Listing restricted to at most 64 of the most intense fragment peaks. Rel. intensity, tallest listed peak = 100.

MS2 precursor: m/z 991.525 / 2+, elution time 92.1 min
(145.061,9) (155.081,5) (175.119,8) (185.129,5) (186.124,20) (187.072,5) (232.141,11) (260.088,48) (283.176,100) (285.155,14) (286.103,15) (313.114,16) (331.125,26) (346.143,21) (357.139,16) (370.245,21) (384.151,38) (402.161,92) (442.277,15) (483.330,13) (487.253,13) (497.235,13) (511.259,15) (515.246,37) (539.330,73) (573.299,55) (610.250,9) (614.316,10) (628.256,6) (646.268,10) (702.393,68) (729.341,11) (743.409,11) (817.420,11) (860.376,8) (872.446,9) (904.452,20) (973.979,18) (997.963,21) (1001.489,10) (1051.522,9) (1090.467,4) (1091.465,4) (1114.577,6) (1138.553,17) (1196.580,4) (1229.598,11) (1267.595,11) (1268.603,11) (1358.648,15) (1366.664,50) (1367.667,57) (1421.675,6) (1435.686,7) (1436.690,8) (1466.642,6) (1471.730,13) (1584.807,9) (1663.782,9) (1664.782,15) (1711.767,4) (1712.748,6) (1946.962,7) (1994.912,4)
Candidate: GLGGILLEDIEEGLPNSQK (good, 90%)
Chemical formula: C86H144N22O31; Calculated mass: 1981.0368 Da; Explained intensity: 12%; Bond coverage: 10 of 18; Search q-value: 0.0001; Source protein: General transcription factor IIE subunit 2 (Gtf2e2, Q9D902); Location: 163-181; Protein's organism: Mus musculus; Measured neutral mass: 1981.035 Da; Residues whose order the peaks leave open: G1-G4, G13-L14, P15-K19
Peaks accounted for:
285.155,b4+
573.299,y5+
743.409,y7+
872.446,y8+
1001.489,y9+
1114.577,y10+
1229.598,y11+
1358.648,y12+
1471.730,y13+
1584.807,y14+
Probable second peptide in the scan: SGDAAIVDM(+15.99)VPGKPM(+15.99)CVESFSDYPPLGR (3+, m/z 990.79): b2+ 145.061, y1+ 175.119, y2+ 232.141, b3+ 260.088, b4+ 331.125, b5+ 402.161, y4+ 442.277, b6+ 515.246, y5+ 539.330, b7+ 614.316, y6+ 702.393, b8+ 729.341, y7+ 817.420, y8+ 904.452, y9+ 1051.522, y10+ 1138.553, y11+ 1267.595, y12+ 1366.664

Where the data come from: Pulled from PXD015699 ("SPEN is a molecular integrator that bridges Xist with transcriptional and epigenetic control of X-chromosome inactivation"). The sample was sourced from Mus musculus. The sample: material: nuclear extract; extract: GFP-trap immunoprecipitate. The enzyme used for digestion was trypsin. The fragmentation method was HCD, and the measurements were made on Q Exactive HF-X.